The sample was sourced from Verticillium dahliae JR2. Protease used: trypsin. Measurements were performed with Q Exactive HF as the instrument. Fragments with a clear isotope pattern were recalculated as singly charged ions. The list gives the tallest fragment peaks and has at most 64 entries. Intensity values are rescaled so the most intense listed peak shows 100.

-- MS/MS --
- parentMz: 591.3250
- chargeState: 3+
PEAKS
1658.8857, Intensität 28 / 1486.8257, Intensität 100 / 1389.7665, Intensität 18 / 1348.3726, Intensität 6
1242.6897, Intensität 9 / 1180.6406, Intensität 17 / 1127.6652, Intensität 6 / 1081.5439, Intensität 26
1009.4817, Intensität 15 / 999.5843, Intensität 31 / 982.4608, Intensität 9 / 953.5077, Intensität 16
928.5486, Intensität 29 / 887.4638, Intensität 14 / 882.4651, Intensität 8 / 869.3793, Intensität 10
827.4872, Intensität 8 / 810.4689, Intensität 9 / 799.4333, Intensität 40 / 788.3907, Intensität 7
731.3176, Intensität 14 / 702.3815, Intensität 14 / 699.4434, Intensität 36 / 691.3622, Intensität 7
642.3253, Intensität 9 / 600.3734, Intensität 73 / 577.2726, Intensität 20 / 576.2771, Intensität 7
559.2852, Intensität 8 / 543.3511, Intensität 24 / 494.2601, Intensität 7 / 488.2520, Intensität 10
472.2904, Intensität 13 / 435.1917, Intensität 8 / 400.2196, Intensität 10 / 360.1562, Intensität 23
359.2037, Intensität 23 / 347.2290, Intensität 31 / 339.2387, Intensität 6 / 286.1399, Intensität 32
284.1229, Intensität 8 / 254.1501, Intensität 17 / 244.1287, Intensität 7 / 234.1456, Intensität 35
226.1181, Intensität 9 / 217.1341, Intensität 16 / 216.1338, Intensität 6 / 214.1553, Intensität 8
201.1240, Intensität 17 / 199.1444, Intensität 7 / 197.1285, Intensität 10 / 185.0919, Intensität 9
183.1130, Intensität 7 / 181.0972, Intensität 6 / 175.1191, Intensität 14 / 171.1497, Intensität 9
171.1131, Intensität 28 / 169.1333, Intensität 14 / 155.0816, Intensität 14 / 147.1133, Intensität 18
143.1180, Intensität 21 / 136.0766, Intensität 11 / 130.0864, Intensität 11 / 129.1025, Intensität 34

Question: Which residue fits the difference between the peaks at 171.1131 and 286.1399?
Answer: Gap: 115.0268 | Match: aspartate (D) | Residue mass: 115.0269

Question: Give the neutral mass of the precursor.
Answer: In daltons, 1770.953, from (m/z − 1.00728) × 3.

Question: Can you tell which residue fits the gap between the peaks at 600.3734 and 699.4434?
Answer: The residue matching the gap of 99.0700 is valine (V), residue mass 99.0684.

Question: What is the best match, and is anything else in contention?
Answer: LGDPFDKATQVGPVISK, 99%

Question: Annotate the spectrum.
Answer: y1-H2O at 129.1025 | y1-NH3 at 130.0864 | a2 at 143.1180 | y1 at 147.1133 | int GP at 155.0816 | int PV-CO at 169.1333 | b2 at 171.1131 | int IS-H2O at 183.1130 | int PV at 197.1285 | int IS at 201.1240 | y2-H2O at 216.1338 | y2 at 234.1456 | int DK at 244.1287 | int VGP at 254.1501 | b3 at 286.1399 | y3 at 347.2290 | int DPF at 360.1562 | int ATQV at 400.2196 | int PFDK at 488.2520 | y5 at 543.3511 | int PFDKA at 559.2852 | y6 at 600.3734 | y7 at 699.4434 | y8-NH3 at 810.4689 | y9 at 928.5486 | y10 at 999.5843 | y13 at 1389.7665 | y14 at 1486.8257 | y16 at 1658.8857

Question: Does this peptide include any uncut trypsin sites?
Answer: Cleavage was missed after K7, for a total of 1.

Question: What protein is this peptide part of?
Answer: aldehyde dehydrogenase (NAD(+)) (BJF96_g5385, A0AA45ALE7), residues 296 to 312 (not unique: other genes encoding it, 1).

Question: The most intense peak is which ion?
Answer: The peak at m/z 1486.8257 comes from y14, that is, the last 14 residues (PFDKATQVGPVISK), charge 1+.

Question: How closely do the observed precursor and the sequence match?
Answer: The m/z calculates to 591.3245, so the error is +0.9 ppm.